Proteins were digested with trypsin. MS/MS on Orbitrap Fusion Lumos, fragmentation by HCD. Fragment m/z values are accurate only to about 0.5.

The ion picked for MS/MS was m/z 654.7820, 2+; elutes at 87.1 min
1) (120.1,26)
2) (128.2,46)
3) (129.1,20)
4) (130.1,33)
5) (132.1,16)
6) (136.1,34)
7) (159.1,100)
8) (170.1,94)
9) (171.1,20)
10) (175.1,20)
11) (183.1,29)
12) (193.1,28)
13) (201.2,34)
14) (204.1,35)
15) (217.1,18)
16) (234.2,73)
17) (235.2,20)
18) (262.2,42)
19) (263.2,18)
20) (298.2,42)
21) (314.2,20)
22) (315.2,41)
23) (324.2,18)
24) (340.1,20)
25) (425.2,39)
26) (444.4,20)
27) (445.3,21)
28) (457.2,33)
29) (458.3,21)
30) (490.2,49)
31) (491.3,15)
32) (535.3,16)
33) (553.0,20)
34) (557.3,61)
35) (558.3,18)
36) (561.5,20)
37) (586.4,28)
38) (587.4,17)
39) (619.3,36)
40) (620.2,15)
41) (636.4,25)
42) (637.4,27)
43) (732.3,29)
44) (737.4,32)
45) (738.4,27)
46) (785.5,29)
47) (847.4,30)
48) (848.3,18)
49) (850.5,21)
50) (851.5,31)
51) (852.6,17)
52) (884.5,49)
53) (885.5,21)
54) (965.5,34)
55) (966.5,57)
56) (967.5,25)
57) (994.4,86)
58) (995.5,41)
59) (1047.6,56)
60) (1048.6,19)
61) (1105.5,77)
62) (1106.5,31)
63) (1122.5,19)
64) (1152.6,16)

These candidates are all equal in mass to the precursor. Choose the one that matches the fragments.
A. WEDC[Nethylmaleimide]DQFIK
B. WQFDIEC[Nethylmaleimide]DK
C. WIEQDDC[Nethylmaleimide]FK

B (WQFDIEC[Nethylmaleimide]DK). Count of matched b and y ions: 3 for A, 10 for B and 4 for C.

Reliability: almost certain
What each peak is: immonium F 120.1, y2 262.2, b2-NH3 298.2, b2 315.2, b3-H2O 444.4, b3-NH3 445.3, y3 490.2, y3 iso1 491.3, y4 619.3, y4 iso1 620.2, y5 732.3, y6 847.4, y6 iso1 848.3, y7 994.4, y7 iso1 995.5, y8 1122.5